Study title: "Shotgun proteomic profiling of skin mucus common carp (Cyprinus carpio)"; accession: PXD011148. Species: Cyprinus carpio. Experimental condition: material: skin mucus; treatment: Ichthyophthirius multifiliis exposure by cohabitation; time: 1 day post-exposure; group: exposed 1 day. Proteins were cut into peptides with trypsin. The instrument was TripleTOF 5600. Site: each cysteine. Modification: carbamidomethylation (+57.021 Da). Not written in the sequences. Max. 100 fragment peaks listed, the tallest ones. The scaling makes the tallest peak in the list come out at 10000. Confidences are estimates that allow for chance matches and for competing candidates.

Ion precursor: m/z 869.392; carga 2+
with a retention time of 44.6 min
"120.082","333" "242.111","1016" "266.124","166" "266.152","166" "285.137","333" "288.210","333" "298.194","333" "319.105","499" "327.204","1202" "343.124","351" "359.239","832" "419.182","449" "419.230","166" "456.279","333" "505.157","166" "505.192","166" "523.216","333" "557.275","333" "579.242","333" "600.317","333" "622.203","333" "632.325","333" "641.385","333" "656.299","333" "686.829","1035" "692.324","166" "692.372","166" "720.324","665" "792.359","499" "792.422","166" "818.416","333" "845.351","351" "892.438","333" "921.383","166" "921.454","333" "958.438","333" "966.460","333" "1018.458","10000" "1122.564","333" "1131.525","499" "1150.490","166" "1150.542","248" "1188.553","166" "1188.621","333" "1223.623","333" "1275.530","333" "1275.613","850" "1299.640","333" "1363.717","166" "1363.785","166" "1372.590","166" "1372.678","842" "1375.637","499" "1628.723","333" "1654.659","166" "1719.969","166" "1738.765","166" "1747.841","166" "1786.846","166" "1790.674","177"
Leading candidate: SDYPSGIPECGTDALR
How sure: 99%
Modified residues: only the fixed ones | Monoisotopic mass: 1736.7676 Da | Share of listed intensity explained: 57% | Residues whose order the peaks leave open: S1-Y3, P8-E9, G11-D13, A14-R16
Matched peaks: 242.11 = int(PSG), 319.11 = int(CGT), 359.24 = y3, 557.28 = y10-H2O++, 632.33 = y6, 686.83 = y13++, 692.32 = a7, 720.32 = b7, 792.36 = y7, 1018.46 = y9, 1131.53 = y10, 1188.55 = y11, 1275.61 = y12, 1372.68 = y13